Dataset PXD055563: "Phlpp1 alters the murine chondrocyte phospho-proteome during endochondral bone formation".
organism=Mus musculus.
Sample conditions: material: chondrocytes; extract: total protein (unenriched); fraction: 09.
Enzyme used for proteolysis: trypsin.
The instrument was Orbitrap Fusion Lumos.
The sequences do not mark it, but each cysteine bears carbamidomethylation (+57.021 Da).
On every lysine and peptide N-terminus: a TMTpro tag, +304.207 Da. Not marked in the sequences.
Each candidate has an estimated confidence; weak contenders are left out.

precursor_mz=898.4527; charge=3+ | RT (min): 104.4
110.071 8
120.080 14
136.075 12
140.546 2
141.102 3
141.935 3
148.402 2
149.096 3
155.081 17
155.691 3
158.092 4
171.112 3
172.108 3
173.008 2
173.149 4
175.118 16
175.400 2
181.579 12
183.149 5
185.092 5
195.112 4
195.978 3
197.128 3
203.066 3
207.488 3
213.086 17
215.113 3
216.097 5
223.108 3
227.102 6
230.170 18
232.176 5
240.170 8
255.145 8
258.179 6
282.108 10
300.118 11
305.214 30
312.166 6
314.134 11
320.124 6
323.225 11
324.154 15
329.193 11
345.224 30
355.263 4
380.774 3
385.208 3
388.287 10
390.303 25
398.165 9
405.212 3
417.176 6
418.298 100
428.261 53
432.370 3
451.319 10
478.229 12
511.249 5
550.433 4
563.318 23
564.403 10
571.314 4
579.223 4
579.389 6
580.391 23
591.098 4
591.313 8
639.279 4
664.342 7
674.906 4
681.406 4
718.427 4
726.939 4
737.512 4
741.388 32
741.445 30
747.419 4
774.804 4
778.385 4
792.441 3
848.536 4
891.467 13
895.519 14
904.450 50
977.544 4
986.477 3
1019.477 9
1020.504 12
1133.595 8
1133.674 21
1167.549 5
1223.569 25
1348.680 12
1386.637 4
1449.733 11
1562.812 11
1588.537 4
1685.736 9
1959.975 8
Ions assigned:
y(1)	175.118
y(3)	329.193
y(4)	428.261
y(7)	741.388
y(8)	904.450
y(9)	1019.477
y(11)	1223.569
y(12)	1386.637
y(15)	1685.736
b(1)	418.298
b(4)	741.445
b(6)	895.519
y(1)-NH3	158.092
y(2)-NH3	255.145
y(3)-NH3	312.166
a(1)	390.303
int(PG)	155.081
int(GL)	171.112
int(PD-CO)	185.092
int(PP)	195.112
int(DS)	203.066
int(PD)	213.086
int(PE)	227.102
int(PDS-H2O)	282.108
int(PDS)	300.118
int(PTD)	314.134
int(GFD)	320.124
int(PPE)	324.154
int(PPEPG)	478.229
int(PPEPGL)	591.313
imm(F)	120.080
imm(Y)	136.075
tag ion	305.214
Matches:
- LPPEPGLPDSYGFDYPTDVGPR [secure]
PTMs: only the fixed ones; Formula: C118[13C]7H182N26[15N]2O38; Calculated monoisotopic mass: 2692.3345 Da; Intensity explained: 56%; Observed mass: 2692.336 Da; Order not fixed by the main ion series: P2-E4, P5-G6, P8-S10, G12-F13, P16-D18, G20-P21